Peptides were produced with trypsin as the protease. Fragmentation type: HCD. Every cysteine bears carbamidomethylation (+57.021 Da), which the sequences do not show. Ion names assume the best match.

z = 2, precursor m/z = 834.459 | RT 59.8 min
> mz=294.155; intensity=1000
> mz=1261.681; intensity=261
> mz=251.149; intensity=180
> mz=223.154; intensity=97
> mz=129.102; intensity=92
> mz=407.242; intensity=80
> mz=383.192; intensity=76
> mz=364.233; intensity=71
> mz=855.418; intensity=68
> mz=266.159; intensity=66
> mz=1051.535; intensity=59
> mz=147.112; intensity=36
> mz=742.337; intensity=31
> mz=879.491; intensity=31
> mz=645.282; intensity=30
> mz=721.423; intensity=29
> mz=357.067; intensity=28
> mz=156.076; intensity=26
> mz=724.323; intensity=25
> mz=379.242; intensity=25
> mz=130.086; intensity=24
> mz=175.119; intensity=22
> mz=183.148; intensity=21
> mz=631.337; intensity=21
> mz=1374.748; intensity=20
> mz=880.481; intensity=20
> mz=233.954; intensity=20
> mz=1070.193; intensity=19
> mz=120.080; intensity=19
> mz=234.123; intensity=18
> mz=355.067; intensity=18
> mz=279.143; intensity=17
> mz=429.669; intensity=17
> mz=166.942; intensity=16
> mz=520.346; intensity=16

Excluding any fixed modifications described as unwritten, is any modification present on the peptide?
Yes. On the peptide: carbamylation on the N-terminus.

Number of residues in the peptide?
Its length is 15 residues.

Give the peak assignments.
y_1+ +K 147.112
y_4+ +LLF 520.346
y_6+ +SN 721.423
y_8+ +SA 879.491
y_10+ +GD 1051.535
y_12+ +PI 1261.681
b_2+ +(+43.01)-LH 294.155
b_3+ +L 407.242
b_12++ 631.337
b_13+ +L 1374.748
y_1-NH3+ 130.086
a_1+ 129.102
a_2+ 266.159
a_3+ 379.242
internal HL-CO 223.154
internal HL 251.149
internal PIGD 383.192
imm. F 120.080

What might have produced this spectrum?
(+43.01)-LHLPIGDSASNLLFK
Certainty: almost certain, 99%

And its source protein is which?
CTP synthase 2 (CTPS2, Q9NRF8), residues 270 to 284.

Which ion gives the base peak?
mz=294.155; ion=b_2+; description=the first 2 residues (LH), charge 1+

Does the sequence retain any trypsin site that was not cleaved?
Missed sites: 0.

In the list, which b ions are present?
b2, b3, b12 and b13.